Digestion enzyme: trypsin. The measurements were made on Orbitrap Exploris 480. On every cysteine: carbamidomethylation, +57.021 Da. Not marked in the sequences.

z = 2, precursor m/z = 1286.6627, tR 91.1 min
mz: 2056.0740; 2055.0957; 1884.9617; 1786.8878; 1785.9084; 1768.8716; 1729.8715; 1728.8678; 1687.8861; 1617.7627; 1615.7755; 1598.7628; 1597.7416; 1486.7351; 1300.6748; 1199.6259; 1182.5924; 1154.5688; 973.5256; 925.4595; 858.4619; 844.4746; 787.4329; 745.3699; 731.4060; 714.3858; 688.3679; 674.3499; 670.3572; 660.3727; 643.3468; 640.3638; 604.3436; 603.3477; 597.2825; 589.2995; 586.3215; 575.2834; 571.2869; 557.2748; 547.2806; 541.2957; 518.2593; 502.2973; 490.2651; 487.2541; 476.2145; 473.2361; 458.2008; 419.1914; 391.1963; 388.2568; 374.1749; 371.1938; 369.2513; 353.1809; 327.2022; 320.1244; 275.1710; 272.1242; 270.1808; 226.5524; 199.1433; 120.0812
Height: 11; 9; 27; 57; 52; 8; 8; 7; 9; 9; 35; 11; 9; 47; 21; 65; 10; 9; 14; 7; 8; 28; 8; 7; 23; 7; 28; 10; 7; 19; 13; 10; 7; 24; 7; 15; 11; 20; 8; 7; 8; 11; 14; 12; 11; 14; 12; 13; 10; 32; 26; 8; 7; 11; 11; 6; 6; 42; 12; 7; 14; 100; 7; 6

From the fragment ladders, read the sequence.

A neutral mass of 2571.311 Da follows from the precursor at m/z 1286.6627 with charge 2+.

Here is the y series, read from the C-terminus and starting from water plus a proton (19.018):
y2 275.1710: +256.1532 = a gap (could be K + Q, in either order)
y3 388.2568: +113.0858 = L/I
y4 502.2973: +114.0405 = N
y5 603.3477: +101.0504 = T
y6 731.4060: +128.0583 = Q
y7 844.4746: +113.0686 = L/I
y8 973.5256: +129.0510 = E
y10 1199.6259: +226.1003 = a gap (could be E + P, in either order)
y11 1300.6748: +101.0489 = T
y(n) 1486.7351: +186.0603 = a gap (could be W, or A + D, or E + G, in either order)
y(n) 1615.7755: +129.0404 = E
y(n) 1728.8678: +113.0923 = L/I
y(n) 1785.9084: +57.0406 = G
y(n) 1884.9617: +99.0533 = V
Subtract the last y ion from the whole peptide (MH+): 687.36 = an open gap

b series read N-terminus first; origin at a proton (1.007):
b(n) 320.1244: +319.1171 = an open gap
b(n) 419.1914: +99.0670 = V
b(n) 518.2593: +99.0679 = V
b(n) 575.2834: +57.0241 = G
b(n) 688.3679: +113.0845 = L/I
b(n) 787.4329: +99.0650 = V

That gives <gap 319.1171>VVGLVGLE<gap 186.0603>T<gap 226.1003>ELQTNL<gap 256.1532>; these steps do not settle the rest. Leu and Ile weigh the same, so both are written L.

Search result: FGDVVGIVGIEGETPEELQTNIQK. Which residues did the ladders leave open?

FGD weighs 319.117, for the gap of 319.1171.
GE weighs 186.064, for the gap of 186.0603.
PE weighs 226.095, for the gap of 226.1003.
QK weighs 256.154, for the gap of 256.1532.
Whole peptide: calculated 2571.307 Da, measured 2571.311.

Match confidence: 99%
Assignments:
275.1710: y(2)
388.2568: y(3)
502.2973: y(4)
603.3477: y(5)
731.4060: y(6)
844.4746: y(7)
973.5256: y(8)
1199.6259: y(10)
1300.6748: y(11)
1486.7351: y(13)
1615.7755: y(14)
1728.8678: y(15)
1785.9084: y(16)
1884.9617: y(17)
320.1244: b(3)
419.1914: b(4)
518.2593: b(5)
575.2834: b(6)
688.3679: b(7)
787.4329: b(8)
586.3215: y(5)-NH3
714.3858: y(6)-NH3
1182.5924: y(10)-NH3
1598.7628: y(14)-NH3
1768.8716: y(16)-NH3
557.2748: b(6)-H2O
670.3572: b(7)-H2O
391.1963: a(4)
490.2651: a(5)
660.3727: a(7)
199.1433: int. VV
270.1808: int. VGI
272.1242: int. GDV
327.2022: int. GIVG
353.1809: int. ELQ-H2O
369.2513: int. VVGI
371.1938: int. ELQ
120.0812: F immonium
1729.8715: y(15) isotope